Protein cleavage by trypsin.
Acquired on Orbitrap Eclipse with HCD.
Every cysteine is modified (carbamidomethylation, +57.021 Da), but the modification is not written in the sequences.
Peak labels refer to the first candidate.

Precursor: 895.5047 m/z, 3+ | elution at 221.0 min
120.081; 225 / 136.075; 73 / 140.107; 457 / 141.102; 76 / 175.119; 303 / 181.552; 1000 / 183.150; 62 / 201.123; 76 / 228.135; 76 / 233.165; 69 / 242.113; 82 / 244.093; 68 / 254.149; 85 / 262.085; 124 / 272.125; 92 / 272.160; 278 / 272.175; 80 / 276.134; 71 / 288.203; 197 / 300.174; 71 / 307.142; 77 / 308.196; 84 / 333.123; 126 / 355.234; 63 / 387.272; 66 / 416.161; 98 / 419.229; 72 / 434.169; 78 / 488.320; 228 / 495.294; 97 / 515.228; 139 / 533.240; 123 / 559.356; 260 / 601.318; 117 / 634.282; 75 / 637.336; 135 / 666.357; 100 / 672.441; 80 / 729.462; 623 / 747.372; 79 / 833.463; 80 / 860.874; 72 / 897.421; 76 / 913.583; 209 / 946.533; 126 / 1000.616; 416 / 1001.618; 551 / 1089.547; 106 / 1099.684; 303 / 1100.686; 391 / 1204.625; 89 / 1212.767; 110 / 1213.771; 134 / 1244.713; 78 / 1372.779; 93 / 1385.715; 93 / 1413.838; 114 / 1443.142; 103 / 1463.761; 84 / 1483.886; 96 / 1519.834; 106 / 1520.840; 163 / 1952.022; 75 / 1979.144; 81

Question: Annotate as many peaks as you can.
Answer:
y7: 729.462
y9: 1000.616
y10 M+1: 1100.686
y1: 175.119
y10: 1099.684
internal ATV: 272.160
y5: 559.356
y4: 488.320
y8: 913.583
y2: 288.203
b5-H2O: 515.228
y11 M+1: 1213.771
b3: 333.123
b2: 262.085
b5: 533.240
y11: 1212.767
b4-H2O: 416.161
y14: 1483.886
internal AEA: 272.125
internal ATV-H2O: 254.149
y6: 672.441
b7: 747.372
b4: 434.169
internal IGG: 228.135
b6: 634.282
y3: 387.272
internal K[+56.0262]GL: 355.234

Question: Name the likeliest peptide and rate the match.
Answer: TCATVTIGGINIAEALVSK[+56.0262]GLATVIR
P(correct): 90%

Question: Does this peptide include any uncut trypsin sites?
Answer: No missed cleavages.

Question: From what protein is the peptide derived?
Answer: Staphylococcal nuclease domain-containing protein 1 (SND1, Q7KZF4, Homo sapiens), residues 439 to 464.